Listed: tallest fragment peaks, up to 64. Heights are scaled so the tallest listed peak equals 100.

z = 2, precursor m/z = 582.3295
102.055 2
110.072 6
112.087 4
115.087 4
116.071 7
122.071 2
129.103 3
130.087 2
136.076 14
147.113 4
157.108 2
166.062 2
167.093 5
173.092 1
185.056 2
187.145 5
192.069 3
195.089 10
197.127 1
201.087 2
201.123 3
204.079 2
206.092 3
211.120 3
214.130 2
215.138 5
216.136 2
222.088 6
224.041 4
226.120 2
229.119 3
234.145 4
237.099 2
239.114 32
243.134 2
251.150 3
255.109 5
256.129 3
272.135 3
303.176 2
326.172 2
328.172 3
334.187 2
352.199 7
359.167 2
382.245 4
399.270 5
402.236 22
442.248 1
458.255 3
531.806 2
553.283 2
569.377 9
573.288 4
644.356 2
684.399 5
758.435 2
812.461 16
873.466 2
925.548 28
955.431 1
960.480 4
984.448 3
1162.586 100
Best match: THLQDAVPIR[Methyl] 0.85
Elemental formula: C51H86N16O15; Monoisotopic mass: 1162.6459 Da; Cleavages seen: 6 of 9; Taxon: Bacillus subtilis; Neutral mass: 1162.644 Da
What each peak is: 399.270 is y3; 569.377 is y5; 684.399 is y6; 812.461 is y7; 925.548 is y8; 531.806 is y9++; 239.114 is b2; 352.199 is b3; 382.245 is y3-NH3; 334.187 is b3-H2O; 211.120 is a2; 110.072 is imm. H

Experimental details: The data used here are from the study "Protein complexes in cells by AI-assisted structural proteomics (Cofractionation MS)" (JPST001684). The biological source of the sample is Bacillus subtilis subsp. subtilis str. 168. Experimental condition: strain: 168. The digestion used trypsin. Instrument for these spectra: Q Exactive.